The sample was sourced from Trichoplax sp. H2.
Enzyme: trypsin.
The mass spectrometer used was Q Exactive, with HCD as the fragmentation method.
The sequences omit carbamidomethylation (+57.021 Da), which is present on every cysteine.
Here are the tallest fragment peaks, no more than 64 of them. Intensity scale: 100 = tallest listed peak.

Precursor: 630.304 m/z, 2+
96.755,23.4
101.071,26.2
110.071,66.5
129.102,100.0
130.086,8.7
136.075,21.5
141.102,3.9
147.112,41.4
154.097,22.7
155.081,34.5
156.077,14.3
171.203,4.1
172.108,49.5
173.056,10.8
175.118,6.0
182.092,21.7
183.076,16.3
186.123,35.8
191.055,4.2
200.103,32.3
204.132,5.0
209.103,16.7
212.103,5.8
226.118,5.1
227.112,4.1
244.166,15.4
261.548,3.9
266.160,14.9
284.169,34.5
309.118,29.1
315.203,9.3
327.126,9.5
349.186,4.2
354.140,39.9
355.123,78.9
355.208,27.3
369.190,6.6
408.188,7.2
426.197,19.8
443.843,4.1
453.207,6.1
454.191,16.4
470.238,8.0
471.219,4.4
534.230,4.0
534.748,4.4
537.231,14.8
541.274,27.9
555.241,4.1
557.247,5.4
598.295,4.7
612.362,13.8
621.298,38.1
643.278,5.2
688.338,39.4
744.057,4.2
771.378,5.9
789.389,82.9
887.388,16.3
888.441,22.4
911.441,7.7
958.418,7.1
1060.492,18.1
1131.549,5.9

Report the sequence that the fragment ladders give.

The 2+ precursor ion, m/z 630.304, has neutral mass 1258.593 Da.

The y ladder begins at 19.018 (water plus a proton) and is read from the C-terminus:
y1 147.112: +128.094 = K
y2 284.169: +137.057 = H
y3 355.208: +71.039 = A
y4 470.238: +115.030 = D
y5 541.274: +71.036 = A
y6 688.338: +147.064 = F
y7 789.389: +101.051 = T
y8 888.441: +99.052 = V
y10 1060.492: +172.051 = tentatively D + G, order unknown
y11 1131.549: +71.057 = A
Subtract the last y ion from the whole peptide (MH+): 128.05 = Q

b series, N-terminal residue first, counted from a proton (1.007):
b2 200.103: +199.096 = tentatively A + Q, order unknown
b ion 471.219: +271.116 = tentatively D + R, order unknown

So far the sequence reads QA(172.051 Da)VTFADAHK, with masses in place of the unread parts.

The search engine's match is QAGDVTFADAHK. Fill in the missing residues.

GD weighs 172.048, for the gap of 172.051.
The whole peptide comes to 1258.594 Da, against 1258.593 measured.

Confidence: 99%
Peak assignments:
101.07 a1
110.07 imm(H)
129.10 y1-H2O
130.09 y1-NH3
147.11 y1
172.11 a2
173.06 GD internal
182.09 b2-H2O
183.08 b2-NH3
200.10 b2
209.10 AH internal
266.16 y2-H2O
284.17 y2
354.14 b4-H2O
355.12 b4-NH3
355.21 y3
453.21 b5-H2O
454.19 b5-NH3
470.24 y4
471.22 b5
541.27 y5
555.24 b6-NH3
557.25 b11++
621.30 prec-H2O++
688.34 y6
771.38 y7-H2O
789.39 y7
887.39 b9-H2O
888.44 y8
958.42 b10-H2O
1060.49 y10
1131.55 y11